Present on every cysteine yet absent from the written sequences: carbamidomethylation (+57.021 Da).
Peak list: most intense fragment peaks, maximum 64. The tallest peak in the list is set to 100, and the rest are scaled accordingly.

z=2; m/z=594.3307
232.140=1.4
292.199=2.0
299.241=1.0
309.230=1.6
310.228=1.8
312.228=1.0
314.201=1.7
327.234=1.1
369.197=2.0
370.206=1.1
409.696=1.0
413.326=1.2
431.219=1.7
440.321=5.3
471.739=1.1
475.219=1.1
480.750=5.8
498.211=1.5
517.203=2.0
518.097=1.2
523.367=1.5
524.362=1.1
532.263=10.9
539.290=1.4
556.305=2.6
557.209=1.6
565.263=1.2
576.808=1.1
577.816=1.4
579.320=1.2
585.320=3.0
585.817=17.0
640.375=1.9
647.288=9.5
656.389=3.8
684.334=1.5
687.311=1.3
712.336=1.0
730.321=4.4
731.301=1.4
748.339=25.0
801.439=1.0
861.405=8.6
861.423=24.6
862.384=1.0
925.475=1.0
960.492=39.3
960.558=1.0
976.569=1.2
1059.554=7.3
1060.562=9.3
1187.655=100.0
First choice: KVVLTDYHGR (99%)
Modified residues: none | Molecular formula: C53H86N16O15 | Calculated monoisotopic mass: 1186.6459 Da | Share of listed intensity explained: 87% | Measured neutral mass: 1186.647 Da
Fragment assignments: y2 = 232.140, a3 = 299.241, b3-H2O = 309.230, int(VVL) = 312.228, b3 = 327.234, y3 = 369.197, y7(2+) = 431.219, b4 = 440.321, y8-H2O(2+) = 471.739, y8(2+) = 480.750, int(TDYH) = 517.203, b5-H2O = 523.367, y4 = 532.263, precursor-H2O(2+) = 585.320, precursor-NH3(2+) = 585.817, y5 = 647.288, b6 = 656.389, y6-H2O = 730.321, y6-NH3 = 731.301, y6 = 748.339, b7-H2O = 801.439, y7 = 861.423, y8 = 960.492, y9 = 1059.554, y9 13C = 1060.562, precursor = 1187.655

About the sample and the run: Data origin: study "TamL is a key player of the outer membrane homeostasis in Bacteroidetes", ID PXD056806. Material from Flavobacterium johnsoniae was analysed. Sample details: medium: CYE medium. The digest was prepared with trypsin. The experiment used timsTOF Pro as its mass spectrometer.